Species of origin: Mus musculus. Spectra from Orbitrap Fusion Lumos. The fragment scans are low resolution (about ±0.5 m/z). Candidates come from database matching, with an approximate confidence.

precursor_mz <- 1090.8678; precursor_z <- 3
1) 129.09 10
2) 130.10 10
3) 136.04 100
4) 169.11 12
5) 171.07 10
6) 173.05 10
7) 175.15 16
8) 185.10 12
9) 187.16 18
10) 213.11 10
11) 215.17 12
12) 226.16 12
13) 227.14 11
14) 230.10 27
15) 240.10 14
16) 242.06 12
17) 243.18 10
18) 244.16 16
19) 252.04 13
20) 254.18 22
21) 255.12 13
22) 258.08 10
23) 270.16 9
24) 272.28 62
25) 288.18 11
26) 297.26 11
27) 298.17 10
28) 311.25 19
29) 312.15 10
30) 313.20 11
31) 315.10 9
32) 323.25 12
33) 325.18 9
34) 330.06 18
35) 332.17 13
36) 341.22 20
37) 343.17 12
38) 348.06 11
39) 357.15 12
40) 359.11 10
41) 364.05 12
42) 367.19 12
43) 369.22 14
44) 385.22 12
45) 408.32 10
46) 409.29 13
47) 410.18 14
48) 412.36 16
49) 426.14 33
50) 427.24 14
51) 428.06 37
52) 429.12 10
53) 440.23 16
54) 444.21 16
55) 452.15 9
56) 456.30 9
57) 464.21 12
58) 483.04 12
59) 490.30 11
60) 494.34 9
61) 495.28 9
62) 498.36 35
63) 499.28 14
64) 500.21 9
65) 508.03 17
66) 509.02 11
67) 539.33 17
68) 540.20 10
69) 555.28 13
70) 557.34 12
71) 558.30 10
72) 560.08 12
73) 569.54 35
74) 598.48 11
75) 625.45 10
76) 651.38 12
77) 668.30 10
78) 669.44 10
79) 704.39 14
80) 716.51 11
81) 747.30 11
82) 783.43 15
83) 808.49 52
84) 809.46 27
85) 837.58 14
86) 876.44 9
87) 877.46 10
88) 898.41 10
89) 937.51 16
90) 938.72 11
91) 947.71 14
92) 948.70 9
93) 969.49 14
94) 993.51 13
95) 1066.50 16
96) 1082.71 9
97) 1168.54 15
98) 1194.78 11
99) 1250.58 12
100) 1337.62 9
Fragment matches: no ion series assigned
Possible identities: none found
Measured neutral mass: 3269.582 Da